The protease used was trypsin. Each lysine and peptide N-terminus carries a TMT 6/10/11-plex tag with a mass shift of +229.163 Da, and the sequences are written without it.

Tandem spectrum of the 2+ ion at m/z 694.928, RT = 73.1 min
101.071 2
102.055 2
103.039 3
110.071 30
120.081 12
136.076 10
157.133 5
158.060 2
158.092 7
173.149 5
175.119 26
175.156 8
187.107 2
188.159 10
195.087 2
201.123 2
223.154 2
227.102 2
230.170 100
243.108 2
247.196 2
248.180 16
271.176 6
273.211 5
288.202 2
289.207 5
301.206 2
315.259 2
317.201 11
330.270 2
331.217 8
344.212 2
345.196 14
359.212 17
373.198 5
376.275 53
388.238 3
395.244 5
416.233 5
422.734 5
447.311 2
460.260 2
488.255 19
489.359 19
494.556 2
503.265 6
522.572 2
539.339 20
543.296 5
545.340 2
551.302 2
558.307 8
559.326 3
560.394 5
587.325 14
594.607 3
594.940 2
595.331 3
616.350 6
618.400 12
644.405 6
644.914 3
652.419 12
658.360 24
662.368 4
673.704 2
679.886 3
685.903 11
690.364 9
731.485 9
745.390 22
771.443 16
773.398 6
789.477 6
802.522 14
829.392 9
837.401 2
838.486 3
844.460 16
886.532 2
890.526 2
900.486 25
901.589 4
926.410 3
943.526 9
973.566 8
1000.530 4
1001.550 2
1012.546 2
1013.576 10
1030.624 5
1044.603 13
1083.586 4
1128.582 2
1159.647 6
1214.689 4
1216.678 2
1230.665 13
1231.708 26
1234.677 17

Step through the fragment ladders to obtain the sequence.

Given a precursor m/z of 694.928 and a charge of 2+, the neutral mass equals 1387.841 Da.

y series (read from the C-terminus; start 19.018, water plus a proton):
y1 376.275: +357.257 = K(+229.16)
y2 489.359: +113.084 = L/I
y3 618.400: +129.041 = E
y4 731.485: +113.085 = L/I
y5 802.522: +71.037 = A
y6 901.589: +99.067 = V
y7 1030.624: +129.035 = E
Step from the final y ion to the whole peptide (MH+): 358.22 = E with the terminal +229.16

We read the b series from the N-terminus, starting from a proton (1.007):
b1 359.212: +358.205 = E with the terminal +229.16
b2 488.255: +129.043 = E
b3 587.325: +99.070 = V
b4 658.360: +71.035 = A
b5 771.443: +113.083 = L/I
b6 900.486: +129.043 = E
b7 1013.576: +113.090 = L/I
Remainder from the last b ion to MH+ minus water: 357.26 = K(+229.16)

EEVALEIK, calculated mass 1387.833 Da, is the peptide that was matched. The steps do not tell L from I, so the letters chosen there are not shown by the ladders.

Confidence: confident, 99%
Peak labels: y1 at 376.28 | y2 at 489.36 | y3 at 618.40 | y4 at 731.49 | y5 at 802.52 | y6 at 901.59 | y7 at 1030.62 | b1 at 359.21 | b2 at 488.26 | b3 at 587.33 | b4 at 658.36 | b5 at 771.44 | b6 at 900.49 | b7 at 1013.58 | a1 at 331.22 | a2 at 460.26 | a3 at 559.33 | immonium E at 102.06 | tag ion at 230.17